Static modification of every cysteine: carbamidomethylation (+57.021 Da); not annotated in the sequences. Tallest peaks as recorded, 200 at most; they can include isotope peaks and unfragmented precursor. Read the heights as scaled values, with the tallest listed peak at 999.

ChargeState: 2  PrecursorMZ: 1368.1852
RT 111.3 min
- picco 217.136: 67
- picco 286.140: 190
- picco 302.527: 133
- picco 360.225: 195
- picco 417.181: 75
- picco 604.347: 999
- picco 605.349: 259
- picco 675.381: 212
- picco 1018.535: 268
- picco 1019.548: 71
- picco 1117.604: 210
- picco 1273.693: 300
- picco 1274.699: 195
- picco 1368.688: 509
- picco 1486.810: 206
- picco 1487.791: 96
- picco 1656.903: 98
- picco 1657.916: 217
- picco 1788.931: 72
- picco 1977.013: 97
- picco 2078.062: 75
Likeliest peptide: MIDGLETGMMGLNVGVVSNAAAPFGGVK
Reliability: 0.90
Modifications: none
Elemental formula: C118H195N31O37S3
Intensity explained: 72%
Bond coverage: 9 of 27
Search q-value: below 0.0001
Observed mass: 2734.356 Da
Annotation: y6 604.347 | y14 1273.693 | y11 1018.535 | y6 13C 605.349 | y7 675.381 | y12 1117.604 | y16 1486.810 | y4 360.225 | y14 13C 1274.699 | IDG internal 286.140 | y18 1656.903 | b4 417.181 | a2 217.136

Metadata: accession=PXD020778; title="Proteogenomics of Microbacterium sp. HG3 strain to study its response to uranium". The sample was prepared from Microbacterium sp. The study examines the proteome of Microbacterium sp. HG3 exposed to 10 µM uranyl nitrate compared with unexposed control cultures. Samples were taken 30 min, 4 h and 24 h after exposure, and spectra were searched against a protein database derived from the strain's complete genome. Sample conditions: strain: HG3. Digestion: trypsin. Acquisition was done on Q Exactive HF.